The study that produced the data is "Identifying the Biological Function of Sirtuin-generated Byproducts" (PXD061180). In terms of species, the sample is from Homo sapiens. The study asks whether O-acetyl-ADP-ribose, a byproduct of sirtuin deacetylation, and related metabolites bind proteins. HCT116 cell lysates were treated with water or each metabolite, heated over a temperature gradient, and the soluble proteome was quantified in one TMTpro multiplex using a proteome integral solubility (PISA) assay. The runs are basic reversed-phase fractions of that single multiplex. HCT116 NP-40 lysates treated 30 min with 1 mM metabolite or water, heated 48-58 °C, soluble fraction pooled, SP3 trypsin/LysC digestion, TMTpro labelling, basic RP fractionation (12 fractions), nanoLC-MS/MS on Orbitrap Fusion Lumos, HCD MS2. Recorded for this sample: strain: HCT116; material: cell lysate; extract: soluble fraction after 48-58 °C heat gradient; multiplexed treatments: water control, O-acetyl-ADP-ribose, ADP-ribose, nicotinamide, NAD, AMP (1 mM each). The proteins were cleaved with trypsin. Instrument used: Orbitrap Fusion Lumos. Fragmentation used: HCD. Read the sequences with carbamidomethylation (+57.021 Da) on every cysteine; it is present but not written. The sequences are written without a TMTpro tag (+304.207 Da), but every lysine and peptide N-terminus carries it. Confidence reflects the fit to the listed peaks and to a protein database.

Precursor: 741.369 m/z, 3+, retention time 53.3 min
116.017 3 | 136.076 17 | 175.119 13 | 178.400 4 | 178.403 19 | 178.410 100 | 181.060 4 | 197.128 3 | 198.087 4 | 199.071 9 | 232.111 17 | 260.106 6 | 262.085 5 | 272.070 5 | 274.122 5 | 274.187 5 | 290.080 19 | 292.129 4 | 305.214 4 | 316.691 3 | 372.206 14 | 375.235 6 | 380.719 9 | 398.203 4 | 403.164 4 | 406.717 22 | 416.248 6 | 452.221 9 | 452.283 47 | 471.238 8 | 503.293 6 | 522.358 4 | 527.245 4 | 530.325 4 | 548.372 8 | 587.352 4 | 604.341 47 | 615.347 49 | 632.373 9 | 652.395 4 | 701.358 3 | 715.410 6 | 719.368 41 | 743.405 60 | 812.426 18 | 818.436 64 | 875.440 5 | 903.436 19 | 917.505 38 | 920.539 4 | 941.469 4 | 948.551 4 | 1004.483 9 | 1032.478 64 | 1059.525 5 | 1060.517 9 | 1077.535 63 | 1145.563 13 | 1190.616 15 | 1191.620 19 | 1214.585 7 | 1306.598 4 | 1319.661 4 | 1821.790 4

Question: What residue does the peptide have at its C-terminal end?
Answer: Arginine, written R.

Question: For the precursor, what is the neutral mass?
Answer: Applying (m/z − 1.00728) × 3 yields 2221.085 Da.

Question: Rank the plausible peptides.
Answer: FYQCEICVVDTQTVR
Probability correct: 0.99

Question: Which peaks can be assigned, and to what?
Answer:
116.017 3 ? | 136.076 17 Y immonium | 175.119 13 y1 | 178.400 4 ? | 178.403 19 ? | 178.410 100 ? | 181.060 4 ? | 197.128 3 ? | 198.087 4 ? | 199.071 9 ? | 232.111 17 int CV-CO | 260.106 6 int CV | 262.085 5 int CE-CO | 272.070 5 int CE-H2O | 274.122 5 int IC | 274.187 5 y2 | 290.080 19 int CE | 292.129 4 int YQ | 305.214 4 whole tag | 316.691 3 ? | 372.206 14 ? | 375.235 6 y3 | 380.719 9 ? | 398.203 4 ? | 403.164 4 int CEI | 406.717 22 ? | 416.248 6 ? | 452.221 9 ? | 452.283 47 b1 | 471.238 8 ? | 503.293 6 y4 | 522.358 4 ? | 527.245 4 ? | 530.325 4 ? | 548.372 8 ? | 587.352 4 a2 | 604.341 47 y5 | 615.347 49 b2 | 632.373 9 ? | 652.395 4 ? | 701.358 3 y6-H2O | 715.410 6 a3 | 719.368 41 y6 | 743.405 60 b3 | 812.426 18 ? | 818.436 64 y7 | 875.440 5 a4 | 903.436 19 b4 | 917.505 38 y8 | 920.539 4 ? | 941.469 4 ? | 948.551 4 ? | 1004.483 9 a5 | 1032.478 64 b5 | 1059.525 5 y9-H2O | 1060.517 9 y9-NH3 | 1077.535 63 y9 | 1145.563 13 b6 | 1190.616 15 y10 | 1191.620 19 y10 isotope | 1214.585 7 ? | 1306.598 4 ? | 1319.661 4 y11 | 1821.790 4 ?